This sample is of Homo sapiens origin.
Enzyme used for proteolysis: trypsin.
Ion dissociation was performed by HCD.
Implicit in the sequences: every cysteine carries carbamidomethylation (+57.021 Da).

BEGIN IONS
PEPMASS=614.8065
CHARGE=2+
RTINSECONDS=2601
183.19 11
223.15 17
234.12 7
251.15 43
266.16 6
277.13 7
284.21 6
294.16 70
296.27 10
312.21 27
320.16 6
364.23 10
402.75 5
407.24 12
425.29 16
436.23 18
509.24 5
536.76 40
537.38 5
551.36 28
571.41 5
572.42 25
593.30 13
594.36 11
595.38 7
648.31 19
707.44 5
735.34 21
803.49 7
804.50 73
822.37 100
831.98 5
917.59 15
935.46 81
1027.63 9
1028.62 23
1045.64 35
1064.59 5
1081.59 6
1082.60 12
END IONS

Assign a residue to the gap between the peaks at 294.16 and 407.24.
A residue mass of 113.08, that of leucine or isoleucine (L/I), matches the observed gap of 113.08.

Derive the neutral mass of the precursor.
That works out to 1227.598 Da: (m/z − 1.00728) × 2.

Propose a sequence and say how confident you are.
* [Carbamyl]-LHLSSPDNFR, probability 99%

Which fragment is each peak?
int(HL-CO) 223.15; int(HL) 251.15; a2 266.16; b2 294.16; b3 407.24; y3 436.23; y9(2+) 536.76; y5 648.31; y6 735.34; y7 822.37; y8 935.46

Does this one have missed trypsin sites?
The peptide contains none.

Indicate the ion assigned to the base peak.
m/z 822.37 is due to y7, that is, the last 7 residues (SSPDNFR), charge 1+.

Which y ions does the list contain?
y3, y5, y6, y7, y8 and y9.